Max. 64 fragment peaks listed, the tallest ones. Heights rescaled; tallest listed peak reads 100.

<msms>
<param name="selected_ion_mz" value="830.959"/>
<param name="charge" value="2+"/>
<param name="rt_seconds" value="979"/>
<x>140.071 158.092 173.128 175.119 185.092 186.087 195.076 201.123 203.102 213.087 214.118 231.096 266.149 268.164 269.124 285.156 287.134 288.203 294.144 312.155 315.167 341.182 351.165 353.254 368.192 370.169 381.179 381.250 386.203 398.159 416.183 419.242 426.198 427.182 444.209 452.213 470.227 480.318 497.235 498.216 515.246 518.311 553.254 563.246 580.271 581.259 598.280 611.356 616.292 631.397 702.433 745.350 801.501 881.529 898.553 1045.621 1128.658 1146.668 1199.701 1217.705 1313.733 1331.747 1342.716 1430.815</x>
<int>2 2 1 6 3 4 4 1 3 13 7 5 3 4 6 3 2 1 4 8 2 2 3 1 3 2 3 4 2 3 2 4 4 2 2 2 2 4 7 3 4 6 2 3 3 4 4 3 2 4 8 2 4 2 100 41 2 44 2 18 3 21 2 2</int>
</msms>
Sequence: ETVNATFPVAIVMLR, probability 99%
Modified residues: none
Formula: C75H125N19O21S
Matched intensity: 88%
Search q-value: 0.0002
Assignments:
| m/z | ion |
|---|---|
| 898.553 | y8 |
| 1146.668 | y10 |
| 1045.621 | y9 |
| 1331.747 | y12 |
| 1217.705 | y11 |
| 213.087 | b2-H2O |
| 702.433 | y6 |
| 312.155 | b3-H2O |
| 497.235 | b5-H2O |
| 214.118 | int. VN |
| 269.124 | int. NAT-H2O |
| 518.311 | y4 |
| 175.119 | y1 |
| 231.096 | b2 |
| 268.164 | int. PVA |
| 381.250 | int. PVAI |
| 598.280 | b6-H2O |
| 801.501 | y7 |
| 515.246 | b5 |
| 631.397 | y5 |
| 426.198 | b4-H2O |
| 480.318 | int. PVAIV |
| 419.242 | y3 |
| 186.087 | int. NA |
| 203.102 | a2 |
| 1313.733 | y12-H2O |
| 498.216 | b5-NH3 |
| 285.156 | int. VNA |
| 611.356 | int. PVAIVM |
| 881.529 | y8-NH3 |
| 287.134 | int. NAT |
| 315.167 | int. TVN |
| 386.203 | int. TVNA |
| 1430.815 | y13 |
| 427.182 | b4-NH3 |
| 1199.701 | y11-H2O |
| 158.092 | y1-NH3 |
| 616.292 | b6 |
| 745.350 | b7-H2O |
| 444.209 | b4 |
| 1128.658 | y10-H2O |
| 173.128 | int. TV-CO |
| 201.123 | int. TV |
| 288.203 | y2 |

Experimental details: The study provides deep-scale proteomes of cell lines used in SARS-CoV-2 research (Calu-3, Caco-2, ACE2-transfected A549 and Vero E6) and follows proteome changes in Vero E6 cells on viral infection. It also builds spectral libraries for DIA and PRM assays of SARS-CoV-2 proteins. The digest was prepared with trypsin. Instrument | Orbitrap Fusion Lumos.